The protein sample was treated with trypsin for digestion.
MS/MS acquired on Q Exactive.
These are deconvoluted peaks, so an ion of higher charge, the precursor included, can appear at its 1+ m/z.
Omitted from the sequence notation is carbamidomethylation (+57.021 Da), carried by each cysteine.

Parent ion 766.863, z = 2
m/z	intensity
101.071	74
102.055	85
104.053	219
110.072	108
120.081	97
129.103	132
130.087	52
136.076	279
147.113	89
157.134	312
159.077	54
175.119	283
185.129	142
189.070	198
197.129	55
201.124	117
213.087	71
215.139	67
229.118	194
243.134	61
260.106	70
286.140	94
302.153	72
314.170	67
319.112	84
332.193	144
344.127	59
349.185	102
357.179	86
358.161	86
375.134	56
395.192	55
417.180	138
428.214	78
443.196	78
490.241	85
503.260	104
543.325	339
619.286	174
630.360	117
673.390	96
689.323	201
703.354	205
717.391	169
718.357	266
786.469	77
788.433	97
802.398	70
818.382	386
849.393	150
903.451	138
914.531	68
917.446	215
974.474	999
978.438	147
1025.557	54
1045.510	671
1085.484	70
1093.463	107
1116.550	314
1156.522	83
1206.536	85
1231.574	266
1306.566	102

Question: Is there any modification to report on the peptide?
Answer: Yes. On the peptide: biotinylation on K10.

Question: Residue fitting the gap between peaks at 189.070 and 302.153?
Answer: Observed difference: 113.083. Matching residue: leucine or isoleucine (L/I). Residue mass: 113.084.

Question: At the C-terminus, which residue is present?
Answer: R, that is, arginine.

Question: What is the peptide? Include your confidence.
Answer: MGLDAAGVDK[+226.0776]SSR (probable, 90%)

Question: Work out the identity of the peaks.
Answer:
y1	175.12
y3	349.19
y4	703.35
y5	818.38
y6	917.45
y7	974.47
y8	1045.51
y9	1116.55
y10	1231.57
b2	189.07
b3	302.15
b4	417.18
internal-LD-CO	201.12
internal-LD	229.12
internal-GLD	286.14
internal-GLDA	357.18
imm. M	104.05

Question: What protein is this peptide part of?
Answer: Ubiquitin carboxyl-terminal hydrolase, putative (Tb11.01.4060, Q382V7), residues 650 to 662.

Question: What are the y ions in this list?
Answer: y1, y3, y4, y5, y6, y7, y8, y9 and y10.